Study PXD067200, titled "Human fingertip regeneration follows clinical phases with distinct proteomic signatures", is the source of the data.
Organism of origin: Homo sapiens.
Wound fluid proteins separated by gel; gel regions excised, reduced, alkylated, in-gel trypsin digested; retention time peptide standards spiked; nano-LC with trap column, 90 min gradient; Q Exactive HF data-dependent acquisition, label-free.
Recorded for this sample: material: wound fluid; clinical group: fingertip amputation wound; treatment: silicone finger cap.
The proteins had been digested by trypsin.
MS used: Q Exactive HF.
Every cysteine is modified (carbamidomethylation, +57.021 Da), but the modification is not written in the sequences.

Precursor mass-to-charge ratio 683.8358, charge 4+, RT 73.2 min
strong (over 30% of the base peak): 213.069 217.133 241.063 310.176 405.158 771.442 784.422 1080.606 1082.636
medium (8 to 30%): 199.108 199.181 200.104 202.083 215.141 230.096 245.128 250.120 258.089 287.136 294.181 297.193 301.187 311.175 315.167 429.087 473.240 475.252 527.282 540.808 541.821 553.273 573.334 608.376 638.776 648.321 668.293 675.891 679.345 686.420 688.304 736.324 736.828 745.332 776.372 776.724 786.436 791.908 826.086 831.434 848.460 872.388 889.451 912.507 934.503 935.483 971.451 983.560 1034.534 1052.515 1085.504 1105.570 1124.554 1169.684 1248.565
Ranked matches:
  CPFPSRPDN(+0.98)GFVNYPAKPTLYYK: likely
Observed mass: 2731.314 Da
Ions assigned:
310.176	y2
473.240	y3
784.422	y6
912.507	y7
983.560	y8
1080.606	y9
540.808	y9²⁺
776.724	y20³⁺
258.089	b2
405.158	b3
745.332	b6
638.776	b11²⁺
688.304	b12²⁺
736.324	b13-H2O²⁺
736.828	b13-NH3²⁺
230.096	a2
679.345	prec-H2O⁴⁺
199.108	PT internal
215.141	TL internal
217.133	PF-CO internal
245.128	PF internal
297.193	PAK internal
475.252	PTLY internal
553.273	PSRPD internal
608.376	PAKPTL internal
668.293	PSRPDN(+0.98) internal